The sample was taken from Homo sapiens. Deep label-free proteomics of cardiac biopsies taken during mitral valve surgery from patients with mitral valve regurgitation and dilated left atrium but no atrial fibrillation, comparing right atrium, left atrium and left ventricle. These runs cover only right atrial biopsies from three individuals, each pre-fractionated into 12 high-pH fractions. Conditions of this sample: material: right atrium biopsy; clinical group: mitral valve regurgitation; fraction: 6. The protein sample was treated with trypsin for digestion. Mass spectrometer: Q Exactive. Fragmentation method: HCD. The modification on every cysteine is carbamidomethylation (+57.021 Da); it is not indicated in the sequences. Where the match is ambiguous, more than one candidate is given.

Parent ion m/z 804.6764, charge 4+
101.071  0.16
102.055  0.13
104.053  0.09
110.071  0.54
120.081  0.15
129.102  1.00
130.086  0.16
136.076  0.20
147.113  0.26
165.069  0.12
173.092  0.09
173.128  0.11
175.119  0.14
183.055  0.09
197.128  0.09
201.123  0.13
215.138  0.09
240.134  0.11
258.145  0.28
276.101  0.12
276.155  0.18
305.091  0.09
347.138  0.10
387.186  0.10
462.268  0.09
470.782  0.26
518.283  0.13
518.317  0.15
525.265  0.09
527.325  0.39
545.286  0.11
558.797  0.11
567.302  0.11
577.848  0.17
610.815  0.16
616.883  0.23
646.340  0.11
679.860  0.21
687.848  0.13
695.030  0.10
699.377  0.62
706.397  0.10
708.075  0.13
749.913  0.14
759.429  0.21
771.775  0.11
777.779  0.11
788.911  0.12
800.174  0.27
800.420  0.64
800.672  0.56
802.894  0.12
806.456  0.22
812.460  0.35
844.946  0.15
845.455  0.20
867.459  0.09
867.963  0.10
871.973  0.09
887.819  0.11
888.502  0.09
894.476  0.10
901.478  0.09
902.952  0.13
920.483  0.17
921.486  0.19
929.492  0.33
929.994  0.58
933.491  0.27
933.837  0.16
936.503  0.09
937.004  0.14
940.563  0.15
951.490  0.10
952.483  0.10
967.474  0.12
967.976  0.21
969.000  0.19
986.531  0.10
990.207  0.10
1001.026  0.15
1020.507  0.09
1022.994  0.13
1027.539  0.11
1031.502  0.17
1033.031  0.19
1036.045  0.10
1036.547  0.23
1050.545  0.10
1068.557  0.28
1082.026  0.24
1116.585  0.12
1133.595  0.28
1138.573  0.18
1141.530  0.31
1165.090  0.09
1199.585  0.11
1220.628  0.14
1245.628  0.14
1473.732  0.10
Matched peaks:
  175.119 y1 +R
  462.268 y4 +SLS
  1036.547 y8
  1133.595 y9 +P
  567.302 y9 2+
  1220.628 y10 +S
  610.815 y10 2+
  887.819 y23 3+
  933.491 y24 3+ +H
  990.207 y26 3+ +GL
  305.091 b3 +SCG
  844.946 b15 2+
  894.476 b16 2+ +V
  929.994 b17 2+ +A
  695.030 b19 3+ +HS
  1199.585 b21 2+ +PW[Dioxidation]
  1116.585 y9-NH3
  558.797 y9-NH3 2+
  921.486 b17-NH3 2+
  1033.031 b19-H2O 2+
  800.174 precursor-H2O 4+
  800.420 precursor-NH3 4+
  101.071 Q immonium
  102.055 E immonium
  110.071 H immonium
  800.672 precursor-NH3 4+ isotope
  845.455 b15 2+ isotope
Proposed peptide: SCGLHQLLRGPEVQLVAHSPW[Dioxidation]LKDSLSR, 0.40; another sequence or form, 0.60